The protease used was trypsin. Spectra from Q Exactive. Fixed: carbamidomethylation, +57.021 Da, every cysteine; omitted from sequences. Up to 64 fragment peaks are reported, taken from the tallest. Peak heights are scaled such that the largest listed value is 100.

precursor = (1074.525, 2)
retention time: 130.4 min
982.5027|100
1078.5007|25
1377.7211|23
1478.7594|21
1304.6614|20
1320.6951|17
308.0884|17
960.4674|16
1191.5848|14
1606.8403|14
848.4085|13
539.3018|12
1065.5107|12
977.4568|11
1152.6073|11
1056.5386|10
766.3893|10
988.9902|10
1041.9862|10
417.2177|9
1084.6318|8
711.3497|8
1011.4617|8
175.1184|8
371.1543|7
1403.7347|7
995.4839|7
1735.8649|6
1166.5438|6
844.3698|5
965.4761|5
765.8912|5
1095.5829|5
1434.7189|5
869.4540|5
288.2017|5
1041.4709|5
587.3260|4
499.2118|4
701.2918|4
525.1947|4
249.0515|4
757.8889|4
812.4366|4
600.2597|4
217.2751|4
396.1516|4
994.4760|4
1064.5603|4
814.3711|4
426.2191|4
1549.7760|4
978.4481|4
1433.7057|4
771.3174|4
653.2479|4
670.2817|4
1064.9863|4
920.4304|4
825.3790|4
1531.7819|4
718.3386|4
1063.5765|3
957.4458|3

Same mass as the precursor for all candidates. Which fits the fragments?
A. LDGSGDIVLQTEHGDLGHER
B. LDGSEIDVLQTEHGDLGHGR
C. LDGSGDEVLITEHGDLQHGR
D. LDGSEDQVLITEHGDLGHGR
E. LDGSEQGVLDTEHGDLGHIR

D, peptide LDGSEDQVLITEHGDLGHGR. Ion matches (b and y): 3 for A, 8 for B, 2 for C, 15 for D and 3 for E.

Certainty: very strong, 99%
Ion assignments: 175.1184 is y(1); 426.2191 is y(4); 539.3018 is y(5); 711.3497 is y(7); 757.8889 is y(14)-NH3²⁺; 766.3893 is y(14)²⁺; 844.3698 is b(8); 848.4085 is y(8); 957.4458 is b(9); 960.4674 is y(18)²⁺; 977.4568 is y(9); 978.4481 is b(19)-H2O²⁺; 1065.5107 is precursor-H2O²⁺; 1078.5007 is y(10); 1191.5848 is y(11); 1304.6614 is y(12); 1403.7347 is y(13); 1531.7819 is y(14)